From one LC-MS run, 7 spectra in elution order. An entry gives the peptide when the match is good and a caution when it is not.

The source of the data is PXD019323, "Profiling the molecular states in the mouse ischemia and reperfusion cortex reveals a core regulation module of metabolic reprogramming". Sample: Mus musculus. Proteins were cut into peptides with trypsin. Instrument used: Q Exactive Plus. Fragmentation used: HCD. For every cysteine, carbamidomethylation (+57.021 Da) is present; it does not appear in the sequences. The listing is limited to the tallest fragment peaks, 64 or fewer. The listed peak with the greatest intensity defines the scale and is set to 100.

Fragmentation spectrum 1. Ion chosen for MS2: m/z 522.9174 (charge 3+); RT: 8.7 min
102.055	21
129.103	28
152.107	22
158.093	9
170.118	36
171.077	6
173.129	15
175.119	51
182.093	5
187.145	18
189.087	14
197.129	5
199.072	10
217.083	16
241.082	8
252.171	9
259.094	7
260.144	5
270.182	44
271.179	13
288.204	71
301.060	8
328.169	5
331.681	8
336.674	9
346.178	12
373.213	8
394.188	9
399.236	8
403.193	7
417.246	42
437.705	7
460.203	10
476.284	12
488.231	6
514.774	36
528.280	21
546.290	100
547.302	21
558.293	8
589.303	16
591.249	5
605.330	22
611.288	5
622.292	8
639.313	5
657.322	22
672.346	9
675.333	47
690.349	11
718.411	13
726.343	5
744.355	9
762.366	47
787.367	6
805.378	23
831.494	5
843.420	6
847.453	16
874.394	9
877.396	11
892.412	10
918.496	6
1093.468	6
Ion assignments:
175.119 → y1 +R
288.204 → y2 +I
417.246 → y3 +E
546.290 → y4 +E
675.333 → y5 +E
762.366 → y6 +S
877.396 → y7 +D
1093.468 → y9 +DT
260.144 → b2 +KM
589.303 → b4 +K[hydroxyisobutyryl]D
690.349 → b5 +T
805.378 → b6 +D
403.193 → b6^2
892.412 → b7 +S
158.093 → y1-NH3
271.179 → y2-NH3
399.236 → y3-H2O
528.280 → y4-H2O
657.322 → y5-H2O
744.355 → y6-H2O
672.346 → b5-H2O
336.674 → b5-H2O^2
787.367 → b6-H2O
394.188 → b6-H2O^2
874.394 → b7-H2O
437.705 → b7-H2O^2
189.087 → int(DT-CO)
199.072 → int(DT-H2O)
217.083 → int(DT)
241.082 → int(EE-H2O)
259.094 → int(EE)
346.178 → int(MK[hydroxyisobutyryl])
102.055 → imm. E
Putative IDs:
1. KMK[hydroxyisobutyryl]DTDSEEEIR - 0.70
2. K[hydroxyisobutyryl]MKDTDSEEEIR - 0.20
Too few site-determining ions to place the modification firmly.

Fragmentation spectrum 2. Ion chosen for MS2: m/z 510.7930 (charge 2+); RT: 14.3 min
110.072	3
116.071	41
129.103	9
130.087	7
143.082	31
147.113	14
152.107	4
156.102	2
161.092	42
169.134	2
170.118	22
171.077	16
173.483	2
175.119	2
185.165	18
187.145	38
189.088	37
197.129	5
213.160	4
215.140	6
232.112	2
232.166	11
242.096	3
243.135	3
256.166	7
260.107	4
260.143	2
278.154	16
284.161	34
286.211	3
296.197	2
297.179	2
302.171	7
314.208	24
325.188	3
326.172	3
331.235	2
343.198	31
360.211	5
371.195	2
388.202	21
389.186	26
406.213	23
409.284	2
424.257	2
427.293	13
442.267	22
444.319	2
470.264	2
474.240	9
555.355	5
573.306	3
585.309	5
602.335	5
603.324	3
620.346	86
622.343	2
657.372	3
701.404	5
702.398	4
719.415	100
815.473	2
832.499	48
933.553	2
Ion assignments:
147.113 → y1 +K
278.154 → y2 +M
406.213 → y3 +Q
620.346 → y4 +K[hydroxyisobutyryl]
719.415 → y5 +V
360.211 → y5^2
832.499 → y6 +I
933.553 → y7 +T
189.088 → b2 +ST
302.171 → b3 +I
129.103 → y1-H2O
130.087 → y1-NH3
260.143 → y2-H2O
388.202 → y3-H2O
389.186 → y3-NH3
602.335 → y4-H2O
603.324 → y4-NH3
815.473 → y6-NH3
171.077 → b2-H2O
284.161 → b3-H2O
161.092 → a2
185.165 → int(IV-CO)
187.145 → int(TI-CO)
197.129 → int(TI-H2O)
213.160 → int(IV)
215.140 → int(TI)
232.112 → int(QM-CO)
260.107 → int(QM)
286.211 → int(VK[hydroxyisobutyryl]-CO)
314.208 → int(VK[hydroxyisobutyryl])
343.198 → int(K[hydroxyisobutyryl]Q)
427.293 → int(IVK[hydroxyisobutyryl])
442.267 → int(VK[hydroxyisobutyryl]Q)
474.240 → int(K[hydroxyisobutyryl]QM)
555.355 → int(IVK[hydroxyisobutyryl]Q)
573.306 → int(VK[hydroxyisobutyryl]QM)
Putative IDs:
1. STIVK[hydroxyisobutyryl]QMK - 0.90
Matched intensity: 80%

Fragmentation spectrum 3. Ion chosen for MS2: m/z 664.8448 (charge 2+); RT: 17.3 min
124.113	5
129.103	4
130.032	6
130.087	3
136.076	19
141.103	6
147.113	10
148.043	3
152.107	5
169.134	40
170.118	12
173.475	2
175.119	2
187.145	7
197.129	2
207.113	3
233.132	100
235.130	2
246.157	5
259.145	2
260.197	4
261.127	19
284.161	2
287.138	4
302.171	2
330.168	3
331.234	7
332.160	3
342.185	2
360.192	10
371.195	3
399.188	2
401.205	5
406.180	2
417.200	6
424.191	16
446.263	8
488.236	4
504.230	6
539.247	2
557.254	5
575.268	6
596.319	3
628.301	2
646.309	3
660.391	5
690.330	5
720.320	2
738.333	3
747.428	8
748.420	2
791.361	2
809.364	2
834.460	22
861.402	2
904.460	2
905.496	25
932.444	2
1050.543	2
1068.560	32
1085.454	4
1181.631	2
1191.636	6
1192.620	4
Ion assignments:
147.113 → y1 +K
260.197 → y2 +I
331.234 → y3 +A
446.263 → y4 +D
660.391 → y5 +K[hydroxyisobutyryl]
747.428 → y6 +S
834.460 → y7 +S
905.496 → y8 +A
1068.560 → y9 +Y
261.127 → b2 +M[Oxidation]I
424.191 → b3 +Y
129.103 → y1-H2O
130.087 → y1-NH3
1050.543 → y9-H2O
197.129 → b2-CH4SO
360.192 → b3-CH4SO
406.180 → b3-H2O
233.132 → a2
284.161 → int(SK[hydroxyisobutyryl]-H2O)
302.171 → int(SK[hydroxyisobutyryl])
330.168 → int(K[hydroxyisobutyryl]D)
399.188 → int(SK[hydroxyisobutyryl]D-H2O)
401.205 → int(K[hydroxyisobutyryl]DA)
417.200 → int(SK[hydroxyisobutyryl]D)
488.236 → int(SK[hydroxyisobutyryl]DA)
504.230 → int(SSK[hydroxyisobutyryl]D)
136.076 → imm. Y
Putative IDs:
1. M[Oxidation]IYASSK[hydroxyisobutyryl]DAIK - 0.90
Matched intensity: 65%

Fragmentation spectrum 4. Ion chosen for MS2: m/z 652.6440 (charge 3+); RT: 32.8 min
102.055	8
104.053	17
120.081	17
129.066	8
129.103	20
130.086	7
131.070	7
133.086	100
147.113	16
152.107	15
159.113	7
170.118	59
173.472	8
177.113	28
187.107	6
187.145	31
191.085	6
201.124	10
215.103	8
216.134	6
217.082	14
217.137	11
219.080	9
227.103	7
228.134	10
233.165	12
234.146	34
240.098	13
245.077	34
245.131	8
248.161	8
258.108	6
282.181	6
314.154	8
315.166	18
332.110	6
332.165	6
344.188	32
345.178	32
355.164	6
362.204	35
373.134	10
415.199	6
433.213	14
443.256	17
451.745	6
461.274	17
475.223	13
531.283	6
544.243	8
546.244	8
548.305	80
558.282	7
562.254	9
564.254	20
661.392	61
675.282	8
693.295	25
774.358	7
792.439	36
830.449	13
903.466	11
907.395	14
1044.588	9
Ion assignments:
147.113 → y1 +K
234.146 → y2 +S
362.204 → y3 +Q
461.274 → y4 +V
548.305 → y5 +S
661.392 → y6 +L
792.439 → y7 +M
219.080 → b2 +MS
564.254 → b4 +MK[hydroxyisobutyryl]
693.295 → b5 +E
907.395 → b7 +VD
129.103 → y1-H2O
130.086 → y1-NH3
216.134 → y2-H2O
345.178 → y3-NH3
531.283 → y5-NH3
903.466 → y8-NH3
451.745 → y8-H2O^2
332.110 → b3-H2O
546.244 → b4-H2O
675.282 → b5-H2O
774.358 → b6-H2O
191.085 → a2
159.113 → int(SV-CO)
187.107 → int(SV)
201.124 → int(LS)
215.103 → int(VD)
217.082 → int(DE-CO)
217.137 → int(ML-CO)
228.134 → int(VQ)
240.098 → int(EQ-H2O)
245.077 → int(DE)
245.131 → int(ML)
258.108 → int(EQ)
314.154 → int(MLS-H2O)
315.166 → int(SVQ)
332.165 → int(MLS)
373.134 → int(DEQ)
415.199 → int(SMK[hydroxyisobutyryl]-H2O)
433.213 → int(SMK[hydroxyisobutyryl])
475.223 → int(MK[hydroxyisobutyryl]E)
558.282 → int(K[hydroxyisobutyryl]EVD)
562.254 → int(SMK[hydroxyisobutyryl]E)
102.055 → imm. E
104.053 → imm. M
Putative IDs:
1. MSMK[hydroxyisobutyryl]EVDEQMLSVQSK - 0.90
Matched intensity: 65%

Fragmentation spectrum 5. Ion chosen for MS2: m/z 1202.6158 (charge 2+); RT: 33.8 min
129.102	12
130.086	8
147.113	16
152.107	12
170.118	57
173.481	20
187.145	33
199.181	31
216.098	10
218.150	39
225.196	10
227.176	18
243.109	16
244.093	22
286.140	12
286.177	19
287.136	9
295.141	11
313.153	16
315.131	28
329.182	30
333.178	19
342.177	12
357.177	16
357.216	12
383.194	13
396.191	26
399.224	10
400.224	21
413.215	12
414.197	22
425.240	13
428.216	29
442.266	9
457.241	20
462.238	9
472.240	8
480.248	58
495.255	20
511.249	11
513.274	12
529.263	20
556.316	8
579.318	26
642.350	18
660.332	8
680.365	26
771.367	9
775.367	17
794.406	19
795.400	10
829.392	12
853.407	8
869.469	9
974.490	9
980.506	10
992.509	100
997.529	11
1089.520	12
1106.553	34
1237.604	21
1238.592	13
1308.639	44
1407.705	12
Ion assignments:
147.113 → y1 +K
218.150 → y2 +A
333.178 → y3 +D
480.248 → y4 +F
579.318 → y5 +V
680.365 → y6 +T
794.406 → y7 +N
992.509 → y9 +PT
1106.553 → y10 +N
1237.604 → y11 +M
1308.639 → y12 +A
1407.705 → y13 +V
1089.520 → y20^2
227.176 → b2 +LI
399.224 → b4 +GD
869.469 → b8
997.529 → b9 +Q
129.102 → y1-H2O
130.086 → y1-NH3
462.238 → y4-H2O
974.490 → y9-H2O
980.506 → b9-NH3
199.181 → a2
216.098 → int(TN)
243.109 → int(NQ)
244.093 → int(GDA)
286.140 → int(IGD)
286.177 → int(AK[hydroxyisobutyryl])
295.141 → int(NPT-H2O)
313.153 → int(NPT)
315.131 → int(GDAA)
329.182 → int(K[hydroxyisobutyryl]N)
342.177 → int(NQV)
357.177 → int(IGDA)
357.216 → int(AAK[hydroxyisobutyryl])
413.215 → int(NQVA)
414.197 → int(PTNT)
457.241 → int(K[hydroxyisobutyryl]NQ)
472.240 → int(DAAK[hydroxyisobutyryl])
660.332 → int(PTNTVF)
Putative IDs:
1. LIGDAAK[hydroxyisobutyryl]NQVAMNPTNTVFDAK - 0.90
Matched intensity: 67%

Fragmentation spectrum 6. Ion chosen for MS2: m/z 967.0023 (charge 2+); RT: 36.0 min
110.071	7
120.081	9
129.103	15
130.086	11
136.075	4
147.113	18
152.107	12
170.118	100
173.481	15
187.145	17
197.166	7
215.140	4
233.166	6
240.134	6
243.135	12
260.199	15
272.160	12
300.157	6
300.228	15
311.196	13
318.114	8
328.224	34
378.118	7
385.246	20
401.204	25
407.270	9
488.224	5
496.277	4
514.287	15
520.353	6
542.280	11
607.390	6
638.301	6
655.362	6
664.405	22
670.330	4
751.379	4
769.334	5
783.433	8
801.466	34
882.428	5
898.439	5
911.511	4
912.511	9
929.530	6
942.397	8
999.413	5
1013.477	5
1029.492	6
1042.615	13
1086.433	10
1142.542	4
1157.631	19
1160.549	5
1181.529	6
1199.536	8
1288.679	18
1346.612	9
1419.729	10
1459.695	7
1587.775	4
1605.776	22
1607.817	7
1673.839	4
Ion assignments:
147.113 → y1 +K
260.199 → y2 +L
407.270 → y3 +F
520.353 → y4 +L
607.390 → y5 +S
664.405 → y6 +G
801.466 → y7 +H
929.530 → y8 +Q
1042.615 → y9 +L
1157.631 → y10 +D
1288.679 → y11 +M
1419.729 → y12 +M
1605.776 → y14 +GE
328.224 → b2 +LK[hydroxyisobutyryl]
385.246 → b3 +G
514.287 → b4 +E
1673.839 → b14
129.103 → y1-H2O
130.086 → y1-NH3
911.511 → y8-H2O
912.511 → y8-NH3
1587.775 → y14-H2O
311.196 → b2-NH3
496.277 → b4-H2O
300.228 → a2
272.160 → int(K[hydroxyisobutyryl]G)
318.114 → int(GEM)
378.118 → int(MMD)
401.204 → int(K[hydroxyisobutyryl]GE)
110.071 → imm. H
120.081 → imm. F
Putative IDs:
1. LK[hydroxyisobutyryl]GEMMDLQHGSLFLK - 0.90
Matched intensity: 56%

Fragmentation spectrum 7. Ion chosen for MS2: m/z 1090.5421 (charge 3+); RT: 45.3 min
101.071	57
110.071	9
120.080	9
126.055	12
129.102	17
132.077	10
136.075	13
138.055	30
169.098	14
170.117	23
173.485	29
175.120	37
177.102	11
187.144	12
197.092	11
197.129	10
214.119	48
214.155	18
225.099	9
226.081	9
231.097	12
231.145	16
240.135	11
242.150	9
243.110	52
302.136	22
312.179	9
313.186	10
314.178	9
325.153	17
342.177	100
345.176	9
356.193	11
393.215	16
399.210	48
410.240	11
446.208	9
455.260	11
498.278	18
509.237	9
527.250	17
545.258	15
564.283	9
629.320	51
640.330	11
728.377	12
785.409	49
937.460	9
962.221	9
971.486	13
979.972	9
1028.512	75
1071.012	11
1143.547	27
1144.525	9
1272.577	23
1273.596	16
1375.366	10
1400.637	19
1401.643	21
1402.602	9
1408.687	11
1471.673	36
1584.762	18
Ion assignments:
175.120 → y1 +R
312.179 → y2 +H
399.210 → y3 +S
498.278 → y4 +V
629.320 → y5 +M
728.377 → y6 +V
785.409 → y7 +G
393.215 → y7^2
971.486 → y8 +W
1028.512 → y9 +G
1143.547 → y10 +N[Deamidated]
1272.577 → y11 +E
1400.637 → y12 +Q
1471.673 → y13 +A
1584.762 → y14 +L
979.972 → y16^2 +CK[hydroxyisobutyryl]
214.119 → b2 +VN
342.177 → b3 +Q
455.260 → b4 +I
1071.012 → y18-NH3^2
197.092 → b2-NH3
325.153 → b3-NH3
314.178 → a3
214.155 → int(QI-CO)
225.099 → int(SH)
231.097 → int(TE)
242.150 → int(QI)
243.110 → int(NQ)
302.136 → int(TEA)
313.186 → int(AIQ)
345.176 → int(GSVT)
356.193 → int(NQI)
446.208 → int(ACK[hydroxyisobutyryl])
101.071 → imm. Q
110.071 → imm. H
1401.643 → y12 13C
Putative IDs:
1. VNQIGSVTEAIQACK[hydroxyisobutyryl]LAQEN[Deamidated]GWGVMVSHR - 0.40